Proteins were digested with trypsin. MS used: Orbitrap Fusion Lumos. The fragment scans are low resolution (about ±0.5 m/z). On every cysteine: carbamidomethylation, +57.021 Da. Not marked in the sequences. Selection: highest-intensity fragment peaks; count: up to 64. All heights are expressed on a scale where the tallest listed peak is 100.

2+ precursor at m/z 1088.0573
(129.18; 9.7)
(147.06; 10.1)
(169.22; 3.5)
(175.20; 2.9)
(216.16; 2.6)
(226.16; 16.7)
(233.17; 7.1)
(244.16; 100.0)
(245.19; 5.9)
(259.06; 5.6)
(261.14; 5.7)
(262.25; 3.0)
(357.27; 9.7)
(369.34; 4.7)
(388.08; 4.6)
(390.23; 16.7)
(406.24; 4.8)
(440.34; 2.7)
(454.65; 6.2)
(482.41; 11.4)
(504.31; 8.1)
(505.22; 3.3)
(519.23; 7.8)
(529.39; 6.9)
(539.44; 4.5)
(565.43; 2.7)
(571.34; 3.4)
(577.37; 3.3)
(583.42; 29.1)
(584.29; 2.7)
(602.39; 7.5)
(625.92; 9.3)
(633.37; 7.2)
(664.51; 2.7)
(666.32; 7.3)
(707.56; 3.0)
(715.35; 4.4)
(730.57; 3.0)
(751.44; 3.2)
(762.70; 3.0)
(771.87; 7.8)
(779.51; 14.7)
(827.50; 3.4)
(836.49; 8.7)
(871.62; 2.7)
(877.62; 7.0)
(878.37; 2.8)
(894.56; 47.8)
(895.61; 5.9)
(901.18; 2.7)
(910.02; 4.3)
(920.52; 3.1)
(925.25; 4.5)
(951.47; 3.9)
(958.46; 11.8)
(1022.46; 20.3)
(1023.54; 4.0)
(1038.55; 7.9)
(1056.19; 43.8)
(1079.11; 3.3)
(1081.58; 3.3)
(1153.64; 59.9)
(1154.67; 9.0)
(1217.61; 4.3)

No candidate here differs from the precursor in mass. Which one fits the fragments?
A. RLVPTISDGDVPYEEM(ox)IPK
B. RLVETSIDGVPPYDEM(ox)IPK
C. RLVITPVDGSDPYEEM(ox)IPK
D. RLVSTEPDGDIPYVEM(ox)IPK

C
How many b and y ions does each candidate match? 16 for A, 11 for B, 22 for C and 10 for D.

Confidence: very high
Annotated peaks: 129.18 [a1], 147.06 [y1], 226.16 [y2-H2O], 244.16 [y2], 357.27 [y3], 369.34 [b3], 482.41 [b4], 504.31 [y4], 505.22 [y4 13C], 565.43 [b5-H2O], 583.42 [b5], 584.29 [b5 13C], 625.92 [b12 2+], 633.37 [y5], 751.44 [a7], 779.51 [b7], 836.49 [b15 2+], 877.62 [b8-NH3], 894.56 [b8], 895.61 [b8 13C], 951.47 [b9], 1022.46 [y8], 1023.54 [y8 13C], 1038.55 [b10], 1079.11 [precursor-H2O 2+], 1153.64 [b11], 1154.67 [b11 13C]